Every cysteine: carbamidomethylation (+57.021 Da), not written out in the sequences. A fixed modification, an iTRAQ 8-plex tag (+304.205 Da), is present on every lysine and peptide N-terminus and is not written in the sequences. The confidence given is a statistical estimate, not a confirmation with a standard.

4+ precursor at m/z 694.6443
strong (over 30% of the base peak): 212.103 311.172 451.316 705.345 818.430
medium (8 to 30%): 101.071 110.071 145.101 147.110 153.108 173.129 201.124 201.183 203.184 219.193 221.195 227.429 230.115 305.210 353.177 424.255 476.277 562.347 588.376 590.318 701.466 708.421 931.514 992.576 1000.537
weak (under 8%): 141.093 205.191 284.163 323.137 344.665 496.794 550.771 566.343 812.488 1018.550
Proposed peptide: GNNDILSITQPNVIYQIHK (confidence 99%)
Elemental formula: C110[13C]14H203N33[15N]2O36
Mass error: -2.1 ppm
Intensity explained: 73%
Cleavages seen: 11 of 18
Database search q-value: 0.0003
Order not fixed by the main ion series: G1-N2, I8-Q10, P11-I14, Y15-Q16
Annotation: immonium Q 101.071, immonium H 110.071, int LS-CO 173.129, int LS 201.124, int PN 212.103, int TQ 230.115, cleaved tag 305.210, int PNV 311.172, int PNVI 424.255, y1 451.316, b2 476.277, y5++ 496.794, y2 588.376, b3 590.318, y3 701.466, b4 705.345, y9++ 708.421, y4-NH3 812.488, b5 818.430, b6 931.514, y5 992.576, b7-H2O 1000.537, b7 1018.550

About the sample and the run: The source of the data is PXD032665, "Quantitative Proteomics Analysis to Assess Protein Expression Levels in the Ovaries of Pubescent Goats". Sample organism: Capra hircus. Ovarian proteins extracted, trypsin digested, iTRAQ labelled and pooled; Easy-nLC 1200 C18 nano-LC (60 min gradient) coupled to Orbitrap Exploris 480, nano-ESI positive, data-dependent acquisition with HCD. Proteolysis: trypsin.